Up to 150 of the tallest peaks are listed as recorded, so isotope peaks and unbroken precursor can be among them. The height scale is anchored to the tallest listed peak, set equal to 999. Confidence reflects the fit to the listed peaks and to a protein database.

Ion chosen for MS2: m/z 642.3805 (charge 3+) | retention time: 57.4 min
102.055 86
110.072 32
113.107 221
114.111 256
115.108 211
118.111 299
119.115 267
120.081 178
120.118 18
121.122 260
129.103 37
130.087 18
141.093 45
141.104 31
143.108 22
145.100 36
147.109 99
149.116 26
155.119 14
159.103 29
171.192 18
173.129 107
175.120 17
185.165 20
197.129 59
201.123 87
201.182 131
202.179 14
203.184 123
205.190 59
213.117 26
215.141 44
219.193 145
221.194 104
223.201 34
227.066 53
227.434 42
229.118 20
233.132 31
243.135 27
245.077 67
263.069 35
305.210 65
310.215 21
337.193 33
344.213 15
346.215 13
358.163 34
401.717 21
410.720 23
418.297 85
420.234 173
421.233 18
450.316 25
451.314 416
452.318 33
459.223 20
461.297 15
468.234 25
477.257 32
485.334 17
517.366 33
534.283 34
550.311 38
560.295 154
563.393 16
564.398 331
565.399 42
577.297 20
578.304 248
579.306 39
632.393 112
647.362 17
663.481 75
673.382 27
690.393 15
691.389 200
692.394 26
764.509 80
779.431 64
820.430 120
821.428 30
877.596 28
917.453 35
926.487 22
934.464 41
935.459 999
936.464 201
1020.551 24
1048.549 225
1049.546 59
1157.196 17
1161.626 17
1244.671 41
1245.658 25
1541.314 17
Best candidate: [iTRAQ8plex]-DGTIEDIITVLK[iTRAQ8plex] (confidence 0.99)
PTMs: an iTRAQ 8-plex tag on the N-terminus and an iTRAQ 8-plex tag on K12
Monoisotopic mass: 1924.1342 Da
Precursor mass error: -7.5 ppm
Share of listed intensity explained: 71%
Bond coverage: 10 of 11
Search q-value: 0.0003
Organism: Capra hircus
Annotated peaks: 102.055 is imm(E); 113.107 is reporter ion; 114.111 is reporter ion; 115.108 is reporter ion; 118.111 is reporter ion; 119.115 is reporter ion; 120.118 is reporter ion; 121.122 is reporter ion; 173.129 is int TV-CO; 201.123 is int TV; 227.066 is int ED-H2O; 229.118 is int DI; 243.135 is int IE; 245.077 is int ED; 305.210 is intact tag; 420.234 is b1+; 451.314 is y1+; 452.318 is y1+ isotope; 477.257 is b2+; 550.311 is a3+; 560.295 is b3-H2O+; 564.398 is y2+; 565.399 is y2+ isotope; 578.304 is b3+; 579.306 is b3+ isotope; 673.382 is b4-H2O+; 691.389 is b4+; 692.394 is b4+ isotope; 764.509 is y4+; 820.430 is b5+; 821.428 is b5+ isotope; 877.596 is y5+; 917.453 is b6-H2O+; 935.459 is b6+; 936.464 is b6+ isotope; 1020.551 is a7+; 1048.549 is b7+; 1049.546 is b7+ isotope; 1161.626 is b8+; 1244.671 is b9-H2O+

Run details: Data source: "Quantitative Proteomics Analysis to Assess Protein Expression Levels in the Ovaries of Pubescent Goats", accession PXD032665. Sample origin: Capra hircus. The sample: strain: Anhui white goat; material: ovary; itraq mix: prepubertal and pubertal ovaries. Protease: trypsin. Acquisition was done on Q Exactive HF.